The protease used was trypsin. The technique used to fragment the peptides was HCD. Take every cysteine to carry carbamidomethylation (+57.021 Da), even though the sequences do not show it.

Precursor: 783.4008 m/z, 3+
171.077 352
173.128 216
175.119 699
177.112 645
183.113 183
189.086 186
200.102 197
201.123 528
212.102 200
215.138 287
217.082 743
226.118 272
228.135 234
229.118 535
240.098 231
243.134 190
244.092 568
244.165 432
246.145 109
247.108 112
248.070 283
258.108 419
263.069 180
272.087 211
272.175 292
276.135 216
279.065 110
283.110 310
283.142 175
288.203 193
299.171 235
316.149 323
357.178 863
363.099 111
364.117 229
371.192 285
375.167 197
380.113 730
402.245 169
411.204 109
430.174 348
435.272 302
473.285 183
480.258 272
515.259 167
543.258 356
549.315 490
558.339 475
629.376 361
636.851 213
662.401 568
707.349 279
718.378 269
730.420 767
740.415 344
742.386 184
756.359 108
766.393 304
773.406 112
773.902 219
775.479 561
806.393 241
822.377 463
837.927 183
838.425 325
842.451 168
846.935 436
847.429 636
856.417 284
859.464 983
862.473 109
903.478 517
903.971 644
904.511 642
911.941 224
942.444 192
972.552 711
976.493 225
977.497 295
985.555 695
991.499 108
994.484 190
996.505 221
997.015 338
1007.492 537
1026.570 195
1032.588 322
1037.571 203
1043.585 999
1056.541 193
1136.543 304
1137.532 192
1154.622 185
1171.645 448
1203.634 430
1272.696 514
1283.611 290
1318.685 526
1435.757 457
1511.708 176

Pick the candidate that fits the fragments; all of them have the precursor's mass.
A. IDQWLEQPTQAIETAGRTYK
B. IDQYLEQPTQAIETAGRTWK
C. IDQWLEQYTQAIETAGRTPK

C fits best. How many b and y ions match? 8 for A, 3 for B and 18 for C.

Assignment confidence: high
Matched peaks:
1043.59,y10
859.46,y8
357.18,b3
730.42,y7
972.55,y9
229.12,b2
201.12,a2
903.48,y16++
1272.70,y12
558.34,y5
1435.76,y13
1171.65,y11
846.94,y15++
244.17,y2
629.38,y6
543.26,b4
430.17,DQW internal
997.02,y17++ M+1
838.43,y15-NH3++
371.19,LEQ internal
718.38,y13++
996.51,y17++
773.90,y14-NH3++
636.85,y12++
1026.57,y10-NH3
1154.62,y11-NH3
837.93,y15-H2O++
842.45,y8-NH3
515.26,a4
773.41,y14-H2O++